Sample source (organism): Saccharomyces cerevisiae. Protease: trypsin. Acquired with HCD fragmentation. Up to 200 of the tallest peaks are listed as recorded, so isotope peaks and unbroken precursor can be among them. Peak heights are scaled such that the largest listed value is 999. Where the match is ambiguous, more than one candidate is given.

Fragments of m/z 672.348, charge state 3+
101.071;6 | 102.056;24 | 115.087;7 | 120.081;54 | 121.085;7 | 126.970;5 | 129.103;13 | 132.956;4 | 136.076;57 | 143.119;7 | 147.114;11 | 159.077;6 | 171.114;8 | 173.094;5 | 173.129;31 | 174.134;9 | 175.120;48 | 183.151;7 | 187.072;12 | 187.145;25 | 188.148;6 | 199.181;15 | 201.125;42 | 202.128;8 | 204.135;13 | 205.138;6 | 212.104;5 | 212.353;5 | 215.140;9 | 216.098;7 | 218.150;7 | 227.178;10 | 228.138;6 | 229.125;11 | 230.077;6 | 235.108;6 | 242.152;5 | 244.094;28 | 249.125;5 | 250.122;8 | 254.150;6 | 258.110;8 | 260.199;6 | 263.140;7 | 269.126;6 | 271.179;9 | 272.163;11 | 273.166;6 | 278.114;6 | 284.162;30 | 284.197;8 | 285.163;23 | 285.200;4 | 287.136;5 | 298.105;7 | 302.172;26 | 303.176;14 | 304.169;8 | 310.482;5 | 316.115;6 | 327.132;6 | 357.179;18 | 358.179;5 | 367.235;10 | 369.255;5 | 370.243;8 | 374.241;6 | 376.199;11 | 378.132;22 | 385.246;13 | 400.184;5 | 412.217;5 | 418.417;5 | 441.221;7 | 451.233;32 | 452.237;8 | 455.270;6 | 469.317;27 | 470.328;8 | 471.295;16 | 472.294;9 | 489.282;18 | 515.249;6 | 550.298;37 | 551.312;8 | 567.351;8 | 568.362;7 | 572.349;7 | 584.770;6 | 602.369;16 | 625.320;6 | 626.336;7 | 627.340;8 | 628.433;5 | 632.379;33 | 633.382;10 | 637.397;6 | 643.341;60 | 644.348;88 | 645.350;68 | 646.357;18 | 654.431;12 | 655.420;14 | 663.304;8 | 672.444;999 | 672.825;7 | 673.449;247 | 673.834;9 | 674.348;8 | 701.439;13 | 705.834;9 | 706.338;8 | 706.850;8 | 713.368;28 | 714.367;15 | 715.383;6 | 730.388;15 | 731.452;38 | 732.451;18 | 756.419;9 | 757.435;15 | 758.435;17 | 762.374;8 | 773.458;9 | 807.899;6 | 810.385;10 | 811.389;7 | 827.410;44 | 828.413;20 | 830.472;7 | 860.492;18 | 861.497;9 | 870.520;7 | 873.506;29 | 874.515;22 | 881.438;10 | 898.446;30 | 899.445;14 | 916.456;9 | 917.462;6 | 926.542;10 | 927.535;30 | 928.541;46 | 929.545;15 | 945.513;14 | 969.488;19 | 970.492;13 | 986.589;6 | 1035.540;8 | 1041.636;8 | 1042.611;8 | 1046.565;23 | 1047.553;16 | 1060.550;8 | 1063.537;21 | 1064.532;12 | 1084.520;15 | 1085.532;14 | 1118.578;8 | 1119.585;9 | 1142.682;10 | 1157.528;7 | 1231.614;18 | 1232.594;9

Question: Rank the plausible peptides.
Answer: KGALVYVEADAANYVFER
Match probability: 99%

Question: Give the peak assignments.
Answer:
102.056	E immonium
120.081	F immonium
121.085	F immonium isotope
136.076	Y immonium
175.120	y(1)
242.152	int GAL
258.110	int ADA
284.197	int ALV
287.136	y(2)-NH3
298.105	int EAD-H2O
304.169	y(2)
316.115	int EAD
370.243	b(4)
441.221	y(7)-NH3++
451.233	y(3)
452.237	y(3) isotope
469.317	b(5)
550.298	y(4)
632.379	b(6)
633.382	b(6) isotope
713.368	y(5)
714.367	y(5) isotope
731.452	b(7)
732.451	b(7) isotope
810.385	y(6)-NH3
811.389	y(6)-NH3 isotope
827.410	y(6)
828.413	y(6) isotope
860.492	b(8)
861.497	b(8) isotope
898.446	y(7)
899.445	y(7) isotope
969.488	y(8)
970.492	y(8) isotope
1046.565	b(10)
1084.520	y(9)
1085.532	y(9) isotope
Probable second peptide in the scan: SLTIGLIPGDGIGK (2+), giving y(1) 147.114, b(2) 201.125, y(2) 204.135, b(3) 302.172, y(4) 374.241, y(7) 643.341, y(10) 926.542